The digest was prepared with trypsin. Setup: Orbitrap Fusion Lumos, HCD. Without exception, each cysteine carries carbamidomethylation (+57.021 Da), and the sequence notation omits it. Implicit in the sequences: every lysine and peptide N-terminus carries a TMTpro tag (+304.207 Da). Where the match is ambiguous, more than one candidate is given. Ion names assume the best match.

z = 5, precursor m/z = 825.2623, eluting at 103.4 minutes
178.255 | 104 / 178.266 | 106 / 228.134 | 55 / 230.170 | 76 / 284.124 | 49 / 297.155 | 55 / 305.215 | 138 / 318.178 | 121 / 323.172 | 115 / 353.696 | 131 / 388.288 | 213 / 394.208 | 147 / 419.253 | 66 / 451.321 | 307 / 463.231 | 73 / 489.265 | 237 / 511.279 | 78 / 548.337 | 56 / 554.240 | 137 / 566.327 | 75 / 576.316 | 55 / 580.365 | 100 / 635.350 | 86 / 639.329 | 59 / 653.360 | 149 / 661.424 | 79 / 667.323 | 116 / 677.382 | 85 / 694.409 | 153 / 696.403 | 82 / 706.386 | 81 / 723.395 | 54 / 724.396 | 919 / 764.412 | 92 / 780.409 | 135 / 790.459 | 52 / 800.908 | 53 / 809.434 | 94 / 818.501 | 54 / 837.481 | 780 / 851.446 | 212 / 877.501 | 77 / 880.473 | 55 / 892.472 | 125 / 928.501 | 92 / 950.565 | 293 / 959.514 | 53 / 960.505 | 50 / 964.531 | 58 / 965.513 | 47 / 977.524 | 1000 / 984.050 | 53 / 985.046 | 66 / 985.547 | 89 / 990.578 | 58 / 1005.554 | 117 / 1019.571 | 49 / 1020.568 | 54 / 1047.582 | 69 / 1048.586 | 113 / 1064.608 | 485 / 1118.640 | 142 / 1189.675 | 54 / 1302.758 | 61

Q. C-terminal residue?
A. Lysine, written K.

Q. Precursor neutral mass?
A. From (m/z − 1.00728) × 5 we get 4121.275 Da.

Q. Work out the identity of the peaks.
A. 451.32 -> y1, 580.37 -> y2, 694.41 -> y3, 809.43 -> y4, 880.47 -> y5, 977.52 -> y6, 489.27 -> y6++, 818.50 -> y9++, 984.05 -> y12++, 1019.57 -> y13++, 566.33 -> b2, 653.36 -> b3, 724.40 -> b4, 837.48 -> b5, 950.57 -> b6, 1064.61 -> b7, 677.38 -> y3-NH3, 959.51 -> y6-H2O, 960.51 -> y6-NH3, 635.35 -> b3-H2O, 706.39 -> b4-H2O, 1047.58 -> b7-NH3, 696.40 -> a4, 228.13 -> IN internal, 284.12 -> PAD internal, 297.16 -> PQA internal, 323.17 -> PPQ internal, 394.21 -> PPQA internal, 548.34 -> DK internal, 554.24 -> PPQAC internal, 661.42 -> DKL internal, 667.32 -> PPQACI internal, 764.41 -> SEDK internal, 790.46 -> EDKL internal, 305.22 -> cleaved tag

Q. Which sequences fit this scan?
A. NFSAIINPPQACILAIGASEDKLIPADNEK
Probability correct: 99%